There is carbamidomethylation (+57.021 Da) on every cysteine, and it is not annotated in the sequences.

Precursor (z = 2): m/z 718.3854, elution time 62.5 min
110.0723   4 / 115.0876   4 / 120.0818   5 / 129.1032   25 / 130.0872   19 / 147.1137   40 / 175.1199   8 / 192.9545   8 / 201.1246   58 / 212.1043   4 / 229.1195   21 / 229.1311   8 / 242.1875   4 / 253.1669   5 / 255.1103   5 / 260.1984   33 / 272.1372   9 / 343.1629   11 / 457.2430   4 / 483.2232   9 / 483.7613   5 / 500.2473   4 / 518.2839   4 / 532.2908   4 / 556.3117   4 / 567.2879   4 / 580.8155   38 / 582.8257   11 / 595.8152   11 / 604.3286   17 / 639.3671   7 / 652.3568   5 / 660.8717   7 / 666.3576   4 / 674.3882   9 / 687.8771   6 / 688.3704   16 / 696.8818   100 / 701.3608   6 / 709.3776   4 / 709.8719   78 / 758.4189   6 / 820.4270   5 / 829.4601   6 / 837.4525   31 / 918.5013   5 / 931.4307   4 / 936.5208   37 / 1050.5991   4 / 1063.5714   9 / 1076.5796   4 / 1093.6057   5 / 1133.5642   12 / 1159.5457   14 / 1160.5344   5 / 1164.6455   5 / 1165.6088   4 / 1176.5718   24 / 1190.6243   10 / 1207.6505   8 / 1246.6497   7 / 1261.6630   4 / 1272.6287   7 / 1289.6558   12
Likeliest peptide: DINR(cit)VYREELK (confidence 0.99)
Mods: citrullination on R4
Molecular formula: C62H102N18O21
Precursor mass error: +6.6 ppm
Observed mass: 1434.756 Da
Residues the ladder does not order: none
Peak annotations:
ion	m/z
y1-H2O+	129.1032
y1-NH3+	130.0872
y1+	147.1137
a2+	201.1246
b2+	229.1195
y2-H2O+	242.1875
y2+	260.1984
int. NR(cit)	272.1372
b3+	343.1629
b4-NH3+	483.2232
b4+	500.2473
y4+	518.2839
y9-NH3++	595.8152
y9++	604.3286
y10-NH3++	652.3568
y10++	660.8717
y5+	674.3882
p-H2O++	709.3776
p-NH3++	709.8719
y6-NH3+	820.4270
y6+	837.4525
y7-H2O+	918.5013
y7+	936.5208
y8-NH3+	1076.5796
y8+	1093.6057
b9-NH3+	1159.5457
b9+	1176.5718
y9-NH3+	1190.6243
y9+	1207.6505
a10+	1261.6630
b10-NH3+	1272.6287
b10+	1289.6558

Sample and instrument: Source organism: Homo sapiens. Proteins were proteolysed with trypsin. Spectra were acquired by HCD fragmentation.